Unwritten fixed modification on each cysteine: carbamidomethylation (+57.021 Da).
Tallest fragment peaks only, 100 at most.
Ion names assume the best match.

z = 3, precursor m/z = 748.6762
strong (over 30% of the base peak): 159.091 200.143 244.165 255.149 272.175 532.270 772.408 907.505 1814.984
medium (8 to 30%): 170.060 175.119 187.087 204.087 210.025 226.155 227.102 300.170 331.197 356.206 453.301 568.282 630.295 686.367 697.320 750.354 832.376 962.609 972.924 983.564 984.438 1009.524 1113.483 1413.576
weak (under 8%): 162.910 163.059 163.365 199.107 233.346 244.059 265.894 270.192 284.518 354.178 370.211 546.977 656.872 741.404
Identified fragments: imm W at 159.091, y2-H2O+ at 226.155, y2+ at 244.165, a2+ at 272.175, b2+ at 300.170, y3+ at 331.197, internal-AAGR at 356.206, y4-H2O+ at 370.211, y6+ at 532.270, y9+ at 832.376, y20++ at 972.924
Peptide matches:
- WLAAGRPDESAEEGQDGSGSPK: about even
Observed mass: 2243.007 Da

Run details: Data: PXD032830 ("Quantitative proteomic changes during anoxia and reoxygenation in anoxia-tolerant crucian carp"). Digest: trypsin. These spectra were measured on Q Exactive.